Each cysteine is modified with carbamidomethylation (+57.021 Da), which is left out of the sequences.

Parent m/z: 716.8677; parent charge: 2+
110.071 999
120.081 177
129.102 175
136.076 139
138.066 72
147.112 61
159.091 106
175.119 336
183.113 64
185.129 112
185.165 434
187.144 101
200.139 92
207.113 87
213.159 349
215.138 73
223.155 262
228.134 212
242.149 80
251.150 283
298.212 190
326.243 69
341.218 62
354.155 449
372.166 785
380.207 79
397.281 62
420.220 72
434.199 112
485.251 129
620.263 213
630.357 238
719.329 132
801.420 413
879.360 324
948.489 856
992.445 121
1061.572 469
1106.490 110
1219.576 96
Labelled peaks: 110.07 [H immonium], 948.49 [y9], 372.17 [b3], 1061.57 [y10], 354.16 [b3-H2O], 801.42 [y8], 175.12 [y1], 251.15 [internal HL], 223.16 [internal HL-CO], 630.36 [y6], 120.08 [F immonium], 485.25 [b4], 207.11 [a2], 420.22 [y4]
Assignment: SFHLFGNPISASR
Probability correct: 99%
PTMs: none; Share of listed intensity explained: 60%; Cleavages seen: 6 of 12; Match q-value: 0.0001; From protein: Pentafunctional AROM polypeptide (aro-1, Q8X071); Location: 1280-1292; Taxon: Neurospora crassa; Measured neutral mass: 1431.721 Da

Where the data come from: This one is from Neurospora crassa. The digest was prepared with trypsin. The instrument in this experiment was Q Exactive.